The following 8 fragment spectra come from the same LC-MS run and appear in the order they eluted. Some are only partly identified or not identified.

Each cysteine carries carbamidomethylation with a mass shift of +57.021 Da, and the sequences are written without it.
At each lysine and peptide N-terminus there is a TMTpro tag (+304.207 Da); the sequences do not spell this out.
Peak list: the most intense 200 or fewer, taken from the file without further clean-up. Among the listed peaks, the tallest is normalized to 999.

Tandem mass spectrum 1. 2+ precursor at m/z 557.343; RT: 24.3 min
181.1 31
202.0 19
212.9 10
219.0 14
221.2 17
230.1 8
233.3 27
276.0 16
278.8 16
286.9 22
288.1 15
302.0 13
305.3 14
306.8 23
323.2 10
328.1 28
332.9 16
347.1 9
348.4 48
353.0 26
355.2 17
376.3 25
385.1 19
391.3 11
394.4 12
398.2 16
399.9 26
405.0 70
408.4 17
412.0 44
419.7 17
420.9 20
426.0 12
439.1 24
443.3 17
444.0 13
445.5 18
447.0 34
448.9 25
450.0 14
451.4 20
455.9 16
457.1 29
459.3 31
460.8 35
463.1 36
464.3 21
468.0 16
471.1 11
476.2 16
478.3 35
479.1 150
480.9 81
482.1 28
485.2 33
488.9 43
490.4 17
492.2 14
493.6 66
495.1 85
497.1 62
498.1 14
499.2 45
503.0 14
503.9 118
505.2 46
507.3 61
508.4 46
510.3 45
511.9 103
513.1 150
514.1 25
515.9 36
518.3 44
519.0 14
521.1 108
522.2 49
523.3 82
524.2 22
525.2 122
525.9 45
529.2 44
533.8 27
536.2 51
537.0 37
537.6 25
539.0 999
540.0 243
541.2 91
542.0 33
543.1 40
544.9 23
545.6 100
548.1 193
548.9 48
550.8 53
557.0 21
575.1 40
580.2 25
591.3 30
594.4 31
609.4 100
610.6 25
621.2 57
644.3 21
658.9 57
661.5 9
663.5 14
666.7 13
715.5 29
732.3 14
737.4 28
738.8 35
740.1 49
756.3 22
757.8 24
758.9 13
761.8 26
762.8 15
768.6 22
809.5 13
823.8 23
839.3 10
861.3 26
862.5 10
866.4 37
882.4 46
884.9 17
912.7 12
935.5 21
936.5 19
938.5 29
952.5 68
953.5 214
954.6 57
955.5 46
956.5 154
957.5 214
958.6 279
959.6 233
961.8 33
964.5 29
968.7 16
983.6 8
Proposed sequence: no peptide assigned

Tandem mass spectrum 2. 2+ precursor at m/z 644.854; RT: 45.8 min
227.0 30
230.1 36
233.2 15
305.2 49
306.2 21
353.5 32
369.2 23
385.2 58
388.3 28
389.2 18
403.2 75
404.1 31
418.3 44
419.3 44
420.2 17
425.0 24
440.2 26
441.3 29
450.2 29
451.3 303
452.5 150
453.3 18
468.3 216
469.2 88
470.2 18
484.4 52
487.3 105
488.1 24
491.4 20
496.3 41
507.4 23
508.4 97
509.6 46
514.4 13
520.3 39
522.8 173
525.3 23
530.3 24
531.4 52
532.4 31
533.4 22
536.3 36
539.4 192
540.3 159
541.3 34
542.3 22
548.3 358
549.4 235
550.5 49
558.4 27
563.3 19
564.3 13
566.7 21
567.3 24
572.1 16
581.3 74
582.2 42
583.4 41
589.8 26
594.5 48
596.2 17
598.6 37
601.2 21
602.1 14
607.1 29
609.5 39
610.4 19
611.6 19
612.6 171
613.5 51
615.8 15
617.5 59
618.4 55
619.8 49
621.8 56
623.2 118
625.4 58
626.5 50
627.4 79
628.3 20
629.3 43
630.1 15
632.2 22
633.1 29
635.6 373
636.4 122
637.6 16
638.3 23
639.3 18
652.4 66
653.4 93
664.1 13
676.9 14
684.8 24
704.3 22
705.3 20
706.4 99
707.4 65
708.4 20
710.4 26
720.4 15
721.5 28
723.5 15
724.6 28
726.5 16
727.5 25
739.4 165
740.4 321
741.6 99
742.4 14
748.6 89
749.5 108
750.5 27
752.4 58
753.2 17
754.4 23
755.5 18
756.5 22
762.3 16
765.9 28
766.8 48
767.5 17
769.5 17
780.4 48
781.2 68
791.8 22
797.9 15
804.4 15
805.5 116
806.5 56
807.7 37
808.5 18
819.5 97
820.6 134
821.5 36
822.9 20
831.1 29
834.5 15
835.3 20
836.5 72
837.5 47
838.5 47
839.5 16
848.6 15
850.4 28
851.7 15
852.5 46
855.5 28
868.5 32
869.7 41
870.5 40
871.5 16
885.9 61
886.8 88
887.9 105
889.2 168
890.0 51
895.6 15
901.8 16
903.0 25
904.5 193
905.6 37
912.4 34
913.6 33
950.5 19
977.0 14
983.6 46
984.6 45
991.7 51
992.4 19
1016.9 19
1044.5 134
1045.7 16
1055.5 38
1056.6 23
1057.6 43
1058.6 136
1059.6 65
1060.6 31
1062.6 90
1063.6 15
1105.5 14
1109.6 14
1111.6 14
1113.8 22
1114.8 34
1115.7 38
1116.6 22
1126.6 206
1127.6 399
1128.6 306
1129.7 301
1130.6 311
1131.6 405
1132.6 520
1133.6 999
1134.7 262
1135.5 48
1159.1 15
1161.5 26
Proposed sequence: none found

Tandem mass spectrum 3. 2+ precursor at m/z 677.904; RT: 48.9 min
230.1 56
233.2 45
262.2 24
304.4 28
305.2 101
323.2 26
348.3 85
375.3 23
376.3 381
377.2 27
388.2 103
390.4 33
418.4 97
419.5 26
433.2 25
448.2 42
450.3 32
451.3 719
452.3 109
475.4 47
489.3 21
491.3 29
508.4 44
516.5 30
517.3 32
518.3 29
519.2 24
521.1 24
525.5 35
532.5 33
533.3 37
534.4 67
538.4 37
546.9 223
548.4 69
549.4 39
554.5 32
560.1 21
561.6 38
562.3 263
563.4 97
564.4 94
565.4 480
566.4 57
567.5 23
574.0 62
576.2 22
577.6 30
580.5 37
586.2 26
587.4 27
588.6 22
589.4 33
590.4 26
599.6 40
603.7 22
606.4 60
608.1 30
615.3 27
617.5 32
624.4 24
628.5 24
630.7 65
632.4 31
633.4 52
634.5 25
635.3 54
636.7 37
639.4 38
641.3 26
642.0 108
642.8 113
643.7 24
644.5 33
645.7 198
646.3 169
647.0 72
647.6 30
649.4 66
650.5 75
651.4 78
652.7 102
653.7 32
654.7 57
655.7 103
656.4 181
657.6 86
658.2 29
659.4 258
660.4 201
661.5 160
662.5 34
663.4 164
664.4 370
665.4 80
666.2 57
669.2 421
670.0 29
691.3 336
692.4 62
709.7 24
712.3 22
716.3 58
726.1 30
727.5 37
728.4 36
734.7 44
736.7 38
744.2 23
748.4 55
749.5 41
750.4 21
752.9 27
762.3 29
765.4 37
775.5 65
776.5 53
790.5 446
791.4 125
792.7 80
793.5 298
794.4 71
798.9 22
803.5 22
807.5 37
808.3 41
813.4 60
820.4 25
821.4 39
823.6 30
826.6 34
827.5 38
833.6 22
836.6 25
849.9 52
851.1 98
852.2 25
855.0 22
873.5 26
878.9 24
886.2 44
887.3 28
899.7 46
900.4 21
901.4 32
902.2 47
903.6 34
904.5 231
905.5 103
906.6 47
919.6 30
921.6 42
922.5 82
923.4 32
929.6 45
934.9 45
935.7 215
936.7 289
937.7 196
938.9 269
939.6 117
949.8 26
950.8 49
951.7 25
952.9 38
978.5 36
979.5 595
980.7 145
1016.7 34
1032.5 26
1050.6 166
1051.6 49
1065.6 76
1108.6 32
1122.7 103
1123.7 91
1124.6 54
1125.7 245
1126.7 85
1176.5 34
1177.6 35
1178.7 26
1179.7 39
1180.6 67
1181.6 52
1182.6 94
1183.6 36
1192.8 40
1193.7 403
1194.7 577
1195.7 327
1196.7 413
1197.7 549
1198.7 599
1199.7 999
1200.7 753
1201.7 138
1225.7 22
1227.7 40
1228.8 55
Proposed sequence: AWEVGGK
ID confidence: 30%
Next best: WAEVGGK, probability 30%
Peak labels for the first candidate:
  451.3 y1
  508.4 y2
  565.4 y3
  664.4 y4
  793.5 y5
  979.5 y6
  376.3 b1
  562.3 b2
  691.3 b3
  790.5 b4
  904.5 b6
  775.5 y5-H2O
  348.3 a1
  534.4 a2
  663.4 a3
  669.2 p-H2O²⁺
  377.2 b1+i
  452.3 y1+i
  563.4 b2+i
  566.4 y3+i
  665.4 y4+i
  692.4 b3+i
  791.4 b4+i
  794.4 y5+i
  905.5 b6+i
  980.7 y6+i

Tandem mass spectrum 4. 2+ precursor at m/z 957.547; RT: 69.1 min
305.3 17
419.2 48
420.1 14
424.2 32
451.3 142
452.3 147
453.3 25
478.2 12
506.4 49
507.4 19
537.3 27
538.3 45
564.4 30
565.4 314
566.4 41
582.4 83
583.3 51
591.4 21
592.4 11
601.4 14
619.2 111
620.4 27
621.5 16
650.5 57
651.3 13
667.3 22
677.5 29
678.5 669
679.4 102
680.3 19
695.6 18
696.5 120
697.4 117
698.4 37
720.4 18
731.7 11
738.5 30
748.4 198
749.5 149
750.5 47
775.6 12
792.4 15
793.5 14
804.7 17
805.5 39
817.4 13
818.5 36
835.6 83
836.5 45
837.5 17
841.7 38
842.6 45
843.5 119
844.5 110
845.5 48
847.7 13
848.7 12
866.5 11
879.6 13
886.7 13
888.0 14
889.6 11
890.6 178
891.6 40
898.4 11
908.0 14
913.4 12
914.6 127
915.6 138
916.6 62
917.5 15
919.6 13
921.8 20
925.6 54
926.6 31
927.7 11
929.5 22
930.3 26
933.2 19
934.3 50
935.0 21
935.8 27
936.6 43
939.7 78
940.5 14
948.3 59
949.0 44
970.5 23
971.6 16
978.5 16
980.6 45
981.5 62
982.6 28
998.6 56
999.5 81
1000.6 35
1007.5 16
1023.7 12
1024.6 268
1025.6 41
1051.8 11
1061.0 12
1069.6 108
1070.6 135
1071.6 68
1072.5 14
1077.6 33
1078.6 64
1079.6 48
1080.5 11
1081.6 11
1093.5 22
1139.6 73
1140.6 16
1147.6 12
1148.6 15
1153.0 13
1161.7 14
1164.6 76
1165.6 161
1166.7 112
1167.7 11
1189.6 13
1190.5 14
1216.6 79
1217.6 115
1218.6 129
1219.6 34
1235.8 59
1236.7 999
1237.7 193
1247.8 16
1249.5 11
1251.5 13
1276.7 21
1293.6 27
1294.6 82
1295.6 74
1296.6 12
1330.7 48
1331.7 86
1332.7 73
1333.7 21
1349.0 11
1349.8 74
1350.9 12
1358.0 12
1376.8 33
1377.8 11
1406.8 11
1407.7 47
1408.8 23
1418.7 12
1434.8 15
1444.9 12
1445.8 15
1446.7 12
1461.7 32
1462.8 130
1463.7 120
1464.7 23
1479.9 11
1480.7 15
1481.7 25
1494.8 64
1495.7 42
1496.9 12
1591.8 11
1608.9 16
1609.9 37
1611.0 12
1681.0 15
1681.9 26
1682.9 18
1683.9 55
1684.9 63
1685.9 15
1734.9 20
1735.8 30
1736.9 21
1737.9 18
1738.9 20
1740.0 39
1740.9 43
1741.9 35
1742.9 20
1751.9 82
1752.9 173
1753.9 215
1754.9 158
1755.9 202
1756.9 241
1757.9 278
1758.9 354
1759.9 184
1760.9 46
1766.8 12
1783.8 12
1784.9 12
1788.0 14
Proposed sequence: unassigned

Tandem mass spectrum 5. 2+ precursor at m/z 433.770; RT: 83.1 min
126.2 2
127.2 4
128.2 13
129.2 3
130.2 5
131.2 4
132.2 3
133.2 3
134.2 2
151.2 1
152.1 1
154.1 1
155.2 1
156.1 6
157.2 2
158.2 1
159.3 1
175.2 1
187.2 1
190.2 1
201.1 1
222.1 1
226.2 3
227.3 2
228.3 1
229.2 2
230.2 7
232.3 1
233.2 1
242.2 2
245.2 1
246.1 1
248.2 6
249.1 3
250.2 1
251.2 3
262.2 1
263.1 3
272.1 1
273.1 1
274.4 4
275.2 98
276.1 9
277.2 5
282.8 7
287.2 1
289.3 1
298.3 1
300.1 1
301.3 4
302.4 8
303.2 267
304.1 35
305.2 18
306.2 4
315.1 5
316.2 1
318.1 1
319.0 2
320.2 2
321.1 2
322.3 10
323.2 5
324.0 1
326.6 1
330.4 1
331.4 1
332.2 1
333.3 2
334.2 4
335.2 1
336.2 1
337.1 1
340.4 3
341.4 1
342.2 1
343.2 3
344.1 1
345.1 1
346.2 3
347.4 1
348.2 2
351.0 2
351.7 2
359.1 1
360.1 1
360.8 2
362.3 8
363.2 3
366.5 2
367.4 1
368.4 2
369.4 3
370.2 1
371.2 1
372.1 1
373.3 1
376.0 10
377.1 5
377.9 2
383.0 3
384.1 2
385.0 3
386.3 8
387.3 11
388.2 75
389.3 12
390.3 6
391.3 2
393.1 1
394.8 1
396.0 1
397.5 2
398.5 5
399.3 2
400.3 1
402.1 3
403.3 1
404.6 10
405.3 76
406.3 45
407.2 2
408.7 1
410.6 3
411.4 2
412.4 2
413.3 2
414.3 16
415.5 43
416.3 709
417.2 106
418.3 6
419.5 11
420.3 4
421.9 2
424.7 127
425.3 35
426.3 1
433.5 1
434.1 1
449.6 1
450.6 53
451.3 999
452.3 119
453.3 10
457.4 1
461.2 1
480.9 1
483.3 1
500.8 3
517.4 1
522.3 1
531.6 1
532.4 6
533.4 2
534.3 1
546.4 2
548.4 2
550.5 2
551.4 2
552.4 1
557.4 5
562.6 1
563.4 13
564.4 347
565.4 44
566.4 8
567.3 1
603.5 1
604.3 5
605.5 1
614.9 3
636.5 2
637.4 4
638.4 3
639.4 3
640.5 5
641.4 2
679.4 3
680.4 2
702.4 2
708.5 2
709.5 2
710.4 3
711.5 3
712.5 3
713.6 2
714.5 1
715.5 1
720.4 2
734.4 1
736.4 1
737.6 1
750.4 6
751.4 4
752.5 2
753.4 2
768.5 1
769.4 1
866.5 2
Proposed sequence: unknown

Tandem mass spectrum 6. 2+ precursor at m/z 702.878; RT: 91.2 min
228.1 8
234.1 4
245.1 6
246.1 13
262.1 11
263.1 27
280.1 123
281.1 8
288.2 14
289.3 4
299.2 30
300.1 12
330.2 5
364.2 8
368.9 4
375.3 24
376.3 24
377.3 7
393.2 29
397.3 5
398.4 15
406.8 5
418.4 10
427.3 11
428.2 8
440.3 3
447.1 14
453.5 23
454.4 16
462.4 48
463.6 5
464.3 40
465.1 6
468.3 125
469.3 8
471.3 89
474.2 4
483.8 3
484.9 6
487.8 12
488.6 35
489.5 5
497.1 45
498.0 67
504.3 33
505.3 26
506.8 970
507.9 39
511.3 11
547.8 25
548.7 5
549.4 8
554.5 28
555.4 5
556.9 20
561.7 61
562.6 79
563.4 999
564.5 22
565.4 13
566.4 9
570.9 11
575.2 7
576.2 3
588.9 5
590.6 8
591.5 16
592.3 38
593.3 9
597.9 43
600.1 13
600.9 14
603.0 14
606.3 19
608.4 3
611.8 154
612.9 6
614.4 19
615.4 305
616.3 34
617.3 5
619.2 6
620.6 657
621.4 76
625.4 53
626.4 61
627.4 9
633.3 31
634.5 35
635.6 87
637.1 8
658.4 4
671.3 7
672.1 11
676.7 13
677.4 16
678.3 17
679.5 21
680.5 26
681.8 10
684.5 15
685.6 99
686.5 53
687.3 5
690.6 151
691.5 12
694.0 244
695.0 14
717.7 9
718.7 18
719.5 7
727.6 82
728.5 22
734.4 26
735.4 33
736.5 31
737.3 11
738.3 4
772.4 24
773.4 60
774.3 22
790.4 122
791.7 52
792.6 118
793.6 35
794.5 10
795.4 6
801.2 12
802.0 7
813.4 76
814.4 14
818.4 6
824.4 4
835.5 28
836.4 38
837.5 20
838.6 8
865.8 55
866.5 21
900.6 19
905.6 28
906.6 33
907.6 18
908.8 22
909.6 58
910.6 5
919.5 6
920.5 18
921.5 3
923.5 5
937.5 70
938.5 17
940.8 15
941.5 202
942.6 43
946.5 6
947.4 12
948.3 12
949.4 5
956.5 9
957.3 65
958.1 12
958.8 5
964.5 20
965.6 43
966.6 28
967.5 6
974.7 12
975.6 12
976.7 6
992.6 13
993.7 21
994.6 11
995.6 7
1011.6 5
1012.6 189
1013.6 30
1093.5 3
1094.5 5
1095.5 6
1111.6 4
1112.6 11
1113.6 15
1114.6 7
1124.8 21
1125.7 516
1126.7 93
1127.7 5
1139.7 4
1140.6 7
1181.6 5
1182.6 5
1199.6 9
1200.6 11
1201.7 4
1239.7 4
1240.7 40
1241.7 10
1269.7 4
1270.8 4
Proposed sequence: no reliable match

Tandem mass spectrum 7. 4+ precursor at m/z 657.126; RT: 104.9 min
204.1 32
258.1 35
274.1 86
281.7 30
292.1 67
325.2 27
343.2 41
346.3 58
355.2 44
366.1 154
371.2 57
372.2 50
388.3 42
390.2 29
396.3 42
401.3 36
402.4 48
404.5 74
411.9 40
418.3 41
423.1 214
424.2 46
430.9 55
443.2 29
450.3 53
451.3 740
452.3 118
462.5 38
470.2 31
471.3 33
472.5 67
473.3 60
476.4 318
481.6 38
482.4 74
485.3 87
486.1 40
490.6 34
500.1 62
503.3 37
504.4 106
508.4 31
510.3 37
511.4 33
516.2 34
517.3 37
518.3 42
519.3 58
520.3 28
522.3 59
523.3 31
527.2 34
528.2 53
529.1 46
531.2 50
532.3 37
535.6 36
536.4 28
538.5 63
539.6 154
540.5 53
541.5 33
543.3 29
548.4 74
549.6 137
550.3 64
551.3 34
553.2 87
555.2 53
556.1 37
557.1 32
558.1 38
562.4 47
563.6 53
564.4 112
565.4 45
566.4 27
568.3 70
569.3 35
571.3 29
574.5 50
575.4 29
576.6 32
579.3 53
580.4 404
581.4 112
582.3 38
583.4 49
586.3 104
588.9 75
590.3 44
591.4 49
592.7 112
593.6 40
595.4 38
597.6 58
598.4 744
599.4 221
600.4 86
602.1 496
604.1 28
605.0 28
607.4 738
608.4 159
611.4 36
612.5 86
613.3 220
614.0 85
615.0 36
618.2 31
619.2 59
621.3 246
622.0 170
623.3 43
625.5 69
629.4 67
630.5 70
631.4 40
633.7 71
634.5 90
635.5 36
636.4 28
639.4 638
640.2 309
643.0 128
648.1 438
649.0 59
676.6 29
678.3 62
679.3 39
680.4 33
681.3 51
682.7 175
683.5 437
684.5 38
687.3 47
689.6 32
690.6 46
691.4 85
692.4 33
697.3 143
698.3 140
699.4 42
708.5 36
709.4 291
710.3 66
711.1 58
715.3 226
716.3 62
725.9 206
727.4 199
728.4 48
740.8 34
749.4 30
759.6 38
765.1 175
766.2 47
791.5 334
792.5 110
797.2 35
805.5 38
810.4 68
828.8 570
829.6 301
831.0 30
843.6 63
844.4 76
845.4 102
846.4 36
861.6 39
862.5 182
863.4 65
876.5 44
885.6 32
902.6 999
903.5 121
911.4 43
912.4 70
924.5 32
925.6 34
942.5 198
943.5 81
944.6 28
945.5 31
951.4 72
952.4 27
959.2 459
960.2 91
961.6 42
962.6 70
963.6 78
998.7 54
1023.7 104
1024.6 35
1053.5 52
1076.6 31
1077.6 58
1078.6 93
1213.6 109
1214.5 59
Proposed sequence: AELVLLDHGLYQFLEEK
ID confidence: 90%
Modified residues: only the fixed ones; Theoretical neutral mass: 2624.4711 Da; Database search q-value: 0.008; Order not shown by the fragments: A1-H8, G9-L10
Peak labels:
  451.3 y1
  580.4 y2
  709.4 y3
  485.3 y5²⁺
  598.4 b8²⁺
  683.5 b10²⁺
  765.1 b11²⁺
  828.8 b12²⁺
  902.6 b13²⁺
  959.2 b14²⁺
  1023.7 b15²⁺
  691.4 y3-H2O
  452.3 y1+i
  581.4 y2+i
  710.3 y3+i

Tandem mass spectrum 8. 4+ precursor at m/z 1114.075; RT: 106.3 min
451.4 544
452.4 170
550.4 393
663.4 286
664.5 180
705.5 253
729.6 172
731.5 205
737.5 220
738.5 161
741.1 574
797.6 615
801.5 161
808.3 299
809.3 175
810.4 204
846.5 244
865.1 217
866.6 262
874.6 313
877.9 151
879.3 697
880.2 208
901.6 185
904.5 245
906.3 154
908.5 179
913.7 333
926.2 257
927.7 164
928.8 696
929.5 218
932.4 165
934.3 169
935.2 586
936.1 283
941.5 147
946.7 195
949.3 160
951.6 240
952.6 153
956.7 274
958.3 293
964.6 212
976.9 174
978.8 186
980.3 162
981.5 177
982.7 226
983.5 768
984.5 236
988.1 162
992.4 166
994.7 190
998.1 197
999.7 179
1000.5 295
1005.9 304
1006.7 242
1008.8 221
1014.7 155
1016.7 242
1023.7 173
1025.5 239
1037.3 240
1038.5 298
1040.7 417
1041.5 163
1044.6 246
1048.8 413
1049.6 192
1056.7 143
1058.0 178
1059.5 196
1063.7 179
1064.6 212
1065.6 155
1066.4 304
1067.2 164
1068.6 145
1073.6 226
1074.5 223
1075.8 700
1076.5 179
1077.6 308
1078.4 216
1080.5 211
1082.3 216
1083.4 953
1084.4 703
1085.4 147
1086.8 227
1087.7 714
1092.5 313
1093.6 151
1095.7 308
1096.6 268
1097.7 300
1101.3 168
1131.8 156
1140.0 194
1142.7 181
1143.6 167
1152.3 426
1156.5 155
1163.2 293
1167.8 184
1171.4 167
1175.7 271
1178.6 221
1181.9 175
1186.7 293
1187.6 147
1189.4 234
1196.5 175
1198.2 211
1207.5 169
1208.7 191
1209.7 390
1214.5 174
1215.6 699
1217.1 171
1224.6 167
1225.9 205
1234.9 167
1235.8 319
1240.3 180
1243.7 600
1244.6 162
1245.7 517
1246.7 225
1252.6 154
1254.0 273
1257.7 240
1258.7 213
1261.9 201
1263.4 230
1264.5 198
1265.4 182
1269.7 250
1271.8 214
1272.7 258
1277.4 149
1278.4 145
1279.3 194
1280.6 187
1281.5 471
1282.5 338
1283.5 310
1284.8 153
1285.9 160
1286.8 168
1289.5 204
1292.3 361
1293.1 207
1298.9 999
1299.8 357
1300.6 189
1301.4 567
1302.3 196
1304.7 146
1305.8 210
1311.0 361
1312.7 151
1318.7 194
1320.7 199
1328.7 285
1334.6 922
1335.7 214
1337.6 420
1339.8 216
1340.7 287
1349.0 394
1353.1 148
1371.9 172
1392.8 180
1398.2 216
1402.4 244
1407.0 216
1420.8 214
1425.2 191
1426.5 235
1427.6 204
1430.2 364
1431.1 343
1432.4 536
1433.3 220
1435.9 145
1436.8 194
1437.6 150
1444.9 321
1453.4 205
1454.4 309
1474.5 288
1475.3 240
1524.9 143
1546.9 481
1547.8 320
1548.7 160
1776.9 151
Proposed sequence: no confident match

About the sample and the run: The sample analysed here came from Homo sapiens. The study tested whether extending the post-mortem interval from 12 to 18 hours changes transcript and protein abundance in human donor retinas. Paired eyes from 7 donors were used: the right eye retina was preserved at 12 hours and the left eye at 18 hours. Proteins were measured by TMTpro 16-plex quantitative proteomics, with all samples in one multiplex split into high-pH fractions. Conditions of this sample: material: retina (macular punch inferior to fovea); mixed in multiplex: post-mortem interval 12 h and 18 h, 7 donors; fraction: high pH fraction 30% acetonitrile. The digest was prepared with trypsin. MS2 spectra: CID, acquired on Orbitrap Eclipse. Fragment m/z values are accurate only to about 0.5.